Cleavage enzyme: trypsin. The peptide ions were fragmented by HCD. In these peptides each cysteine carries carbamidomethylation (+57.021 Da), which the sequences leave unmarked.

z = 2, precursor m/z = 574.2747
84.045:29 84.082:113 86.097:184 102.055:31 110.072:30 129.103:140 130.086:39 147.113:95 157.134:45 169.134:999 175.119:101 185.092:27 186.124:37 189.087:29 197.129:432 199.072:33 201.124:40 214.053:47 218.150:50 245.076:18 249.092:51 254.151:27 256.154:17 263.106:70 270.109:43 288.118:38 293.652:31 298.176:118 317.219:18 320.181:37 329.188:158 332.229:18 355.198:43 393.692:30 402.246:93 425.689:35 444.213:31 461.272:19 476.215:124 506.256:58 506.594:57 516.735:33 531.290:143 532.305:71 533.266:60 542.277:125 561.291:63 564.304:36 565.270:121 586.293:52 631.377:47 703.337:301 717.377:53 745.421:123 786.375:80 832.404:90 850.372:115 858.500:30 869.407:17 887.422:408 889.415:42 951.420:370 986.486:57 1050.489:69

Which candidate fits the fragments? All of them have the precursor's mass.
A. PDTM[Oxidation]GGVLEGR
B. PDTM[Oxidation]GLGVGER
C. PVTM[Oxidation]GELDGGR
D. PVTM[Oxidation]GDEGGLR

D
The b and y ion matches total 2 for A, 2 for B, 9 for C and 11 for D.

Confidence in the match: high
Assigned peaks:
84.045: imm E-H2O
86.097: imm L/I
102.055: imm E
169.134: a2
175.119: y1
197.129: b2
201.124: internal VT
245.076: internal DE
249.092: internal TM[Oxidation]
298.176: b3
393.692: y8-CH4SO++
402.246: y4
425.689: y8++
444.213: y9-CH4SO++
476.215: y9++
531.290: y5
542.277: prec-CH4SO++
565.270: prec-H2O++
703.337: y7
786.375: y8-CH4SO
850.372: y8
887.422: y9-CH4SO
951.420: y9
986.486: y10-CH4SO
1050.489: y10